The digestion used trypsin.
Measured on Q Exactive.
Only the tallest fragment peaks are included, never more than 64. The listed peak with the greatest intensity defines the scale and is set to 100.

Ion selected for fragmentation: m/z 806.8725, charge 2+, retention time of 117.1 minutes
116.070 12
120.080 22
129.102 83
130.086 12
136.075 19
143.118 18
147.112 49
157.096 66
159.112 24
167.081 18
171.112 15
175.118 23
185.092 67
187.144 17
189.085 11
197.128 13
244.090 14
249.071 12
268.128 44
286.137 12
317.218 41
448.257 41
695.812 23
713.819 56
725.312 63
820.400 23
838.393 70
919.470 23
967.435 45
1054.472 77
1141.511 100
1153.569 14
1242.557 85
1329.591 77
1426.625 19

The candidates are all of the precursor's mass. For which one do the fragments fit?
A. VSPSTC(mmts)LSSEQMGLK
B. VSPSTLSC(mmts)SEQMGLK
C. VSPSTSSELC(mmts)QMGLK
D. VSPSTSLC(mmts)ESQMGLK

Final answer: C, VSPSTSSELC(mmts)QMGLK. The counts of b and y ions that match are 8 for A, 8 for B, 12 for C and 9 for D.

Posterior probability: 0.99
Peak labels:
- 147.11: y1
- 317.22: y3
- 448.26: y4
- 725.31: y6
- 838.39: y7
- 967.44: y8
- 1054.47: y9
- 1141.51: y10
- 1242.56: y11
- 1329.59: y12
- 1426.63: y13
- 713.82: y13^2
- 129.10: y1-18
- 130.09: y1-17
- 159.11: a2
- 143.12: internal-GL-28
- 157.10: internal-SP-28
- 167.08: internal-SP-18
- 171.11: internal-GL
- 185.09: internal-SP
- 189.09: internal-ST
- 268.13: internal-PST-18
- 286.14: internal-PST